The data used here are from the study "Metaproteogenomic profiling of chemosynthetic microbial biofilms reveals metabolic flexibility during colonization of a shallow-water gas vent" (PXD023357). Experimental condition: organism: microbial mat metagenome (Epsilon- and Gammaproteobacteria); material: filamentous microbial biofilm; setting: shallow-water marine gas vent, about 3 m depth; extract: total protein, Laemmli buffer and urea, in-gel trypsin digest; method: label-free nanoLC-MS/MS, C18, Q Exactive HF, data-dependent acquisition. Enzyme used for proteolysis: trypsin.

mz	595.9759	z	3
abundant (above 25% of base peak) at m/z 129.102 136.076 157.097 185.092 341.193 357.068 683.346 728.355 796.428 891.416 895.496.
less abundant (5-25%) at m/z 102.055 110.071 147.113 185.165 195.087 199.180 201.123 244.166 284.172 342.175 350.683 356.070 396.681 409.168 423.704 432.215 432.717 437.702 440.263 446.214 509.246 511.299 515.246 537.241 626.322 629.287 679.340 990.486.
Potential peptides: {"(+26.02)-SASDKNVYVIGDAVGHK": "85%"}
Mods: an acetaldehyde adduct on the N-terminus | Observed mass: 1784.906 Da
Fragment matches:
y7 683.346
immonium Y 136.076
y8 796.428
b7 728.355
b8 891.416
y9 895.496
y3 341.193
a2 157.097
y1-H2O 129.102
b2 185.092
immonium H 110.071
y5 511.299
b6 629.287
b9 990.486
b8 2+ 446.214
y6 626.322
y7 2+ 342.175
y4 440.263
y2 284.172
y1 147.113
b5 515.246
b8-NH3 2+ 437.702
int GH 195.087